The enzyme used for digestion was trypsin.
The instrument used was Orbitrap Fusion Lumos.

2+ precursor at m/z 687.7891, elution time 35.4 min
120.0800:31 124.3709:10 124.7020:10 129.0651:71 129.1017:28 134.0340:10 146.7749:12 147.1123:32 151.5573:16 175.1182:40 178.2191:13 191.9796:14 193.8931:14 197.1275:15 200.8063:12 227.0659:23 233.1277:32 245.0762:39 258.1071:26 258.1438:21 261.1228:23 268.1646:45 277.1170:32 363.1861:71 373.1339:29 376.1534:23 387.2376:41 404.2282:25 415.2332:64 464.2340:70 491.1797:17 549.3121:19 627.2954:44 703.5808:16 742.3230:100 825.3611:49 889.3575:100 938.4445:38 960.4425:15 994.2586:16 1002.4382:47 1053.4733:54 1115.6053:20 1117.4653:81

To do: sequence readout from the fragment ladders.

Since the precursor at m/z 687.7891 has charge 2+, its neutral mass is 1373.564 Da.

The y series is read from the C-terminus and starts from water plus a proton (19.018):
y1 147.1123: +128.0945 = K
y3 363.1861: +216.0738 = perhaps D + T, or E + S (order unknown)
y4 464.2340: +101.0479 = T
y5 627.2954: +163.0614 = Y
y6 742.3230: +115.0276 = D
y7 889.3575: +147.0345 = M(+15.99)
y8 1002.4382: +113.0807 = L/I
y9 1117.4653: +115.0271 = D
From the final y ion to the whole peptide (MH+): 257.11 = perhaps A + W, or E + Q (order unknown)

b ions, from the N-terminus, starting at a proton (1.007):
b? 129.0651: +128.0578 = perhaps Q, or A + G (order unknown)
b? 258.1071: +129.0420 = E
b? 373.1339: +115.0268 = D

Partial sequence: <gap 128.0578>EDLM[Oxidation]DYT<gap 216.0738>K. Leu and Ile weigh the same, so both are written L.

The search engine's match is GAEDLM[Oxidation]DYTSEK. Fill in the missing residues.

128.0578 = GA (calculated 128.059)
216.0738 = SE (calculated 216.075)
Whole peptide: calculated 1373.566 Da, measured 1373.564.

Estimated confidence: 99%
Assignments: 147.11 y1; 363.19 y3; 464.23 y4; 627.30 y5; 742.32 y6; 889.36 y7; 1002.44 y8; 1117.47 y9; 129.07 b2; 258.11 b3; 373.13 b4; 129.10 y1-18; 258.14 y2-18; 825.36 y7-64; 938.44 y8-64; 1053.47 y9-64; 227.07 int ED-18; 245.08 int ED; 376.15 int DLM[Oxidation]; 491.18 int DLM[Oxidation]D